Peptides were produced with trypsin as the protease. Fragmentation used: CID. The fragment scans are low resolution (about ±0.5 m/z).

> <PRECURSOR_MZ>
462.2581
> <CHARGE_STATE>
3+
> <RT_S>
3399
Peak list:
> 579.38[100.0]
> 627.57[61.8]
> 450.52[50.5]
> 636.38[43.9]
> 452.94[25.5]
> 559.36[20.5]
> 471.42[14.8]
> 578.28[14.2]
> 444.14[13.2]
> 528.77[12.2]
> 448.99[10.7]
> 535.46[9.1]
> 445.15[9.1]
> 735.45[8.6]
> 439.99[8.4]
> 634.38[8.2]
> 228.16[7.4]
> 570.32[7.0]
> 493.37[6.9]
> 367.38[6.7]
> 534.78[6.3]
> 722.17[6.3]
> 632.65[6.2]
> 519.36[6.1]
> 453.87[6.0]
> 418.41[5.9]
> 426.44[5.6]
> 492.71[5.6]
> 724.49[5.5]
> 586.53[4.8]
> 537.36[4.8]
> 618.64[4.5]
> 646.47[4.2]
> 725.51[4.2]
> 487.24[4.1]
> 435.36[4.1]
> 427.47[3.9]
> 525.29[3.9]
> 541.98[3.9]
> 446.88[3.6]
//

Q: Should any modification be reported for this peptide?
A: No, none to report.

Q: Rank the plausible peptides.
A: LNTAHITYPLNK [99%]

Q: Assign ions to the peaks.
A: 228.16 -> b(2), 448.99 -> b(8)-H2O^2+, 471.42 -> y(4), 493.37 -> y(8)^2+, 519.36 -> b(5)-H2O, 528.77 -> y(9)^2+, 537.36 -> b(5), 579.38 -> y(10)^2+, 627.57 -> y(11)-H2O^2+, 634.38 -> y(5), 636.38 -> y(11)^2+, 735.45 -> y(6)

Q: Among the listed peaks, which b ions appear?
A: b2 and b5.